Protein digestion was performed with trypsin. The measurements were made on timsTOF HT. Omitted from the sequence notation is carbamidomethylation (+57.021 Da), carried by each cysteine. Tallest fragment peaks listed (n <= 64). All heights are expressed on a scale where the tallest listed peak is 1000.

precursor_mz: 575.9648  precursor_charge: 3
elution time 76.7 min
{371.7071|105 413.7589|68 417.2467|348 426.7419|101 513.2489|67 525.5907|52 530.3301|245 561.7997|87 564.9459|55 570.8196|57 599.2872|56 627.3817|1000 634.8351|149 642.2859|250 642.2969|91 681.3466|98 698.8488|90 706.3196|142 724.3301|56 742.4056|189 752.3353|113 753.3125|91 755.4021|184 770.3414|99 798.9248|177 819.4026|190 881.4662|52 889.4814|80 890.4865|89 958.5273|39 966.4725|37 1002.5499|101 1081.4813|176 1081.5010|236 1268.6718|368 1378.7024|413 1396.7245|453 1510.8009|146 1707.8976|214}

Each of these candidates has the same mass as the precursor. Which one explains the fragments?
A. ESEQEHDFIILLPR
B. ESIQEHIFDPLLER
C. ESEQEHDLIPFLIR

Option: B; peptide: ESIQEHIFDPLLER.

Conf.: confident, 99%
Identified fragments: [(627.3817, "y5"), (1396.7245, "y11"), (1378.7024, "y11-18"), (1268.6718, "y10"), (417.2467, "y3"), (530.3301, "y4"), (1081.5010, "b9-18"), (819.4026, "b7-18"), (742.4056, "y6"), (755.4021, "y12^2"), (798.9248, "y13^2"), (634.8351, "y10^2"), (706.3196, "b6-18"), (371.7071, "y6^2"), (1002.5499, "y8"), (890.4865, "y7+i"), (561.7997, "y9-17^2"), (889.4814, "y7"), (513.2489, "HIFD internal"), (724.3301, "b6"), (966.4725, "b8-18")]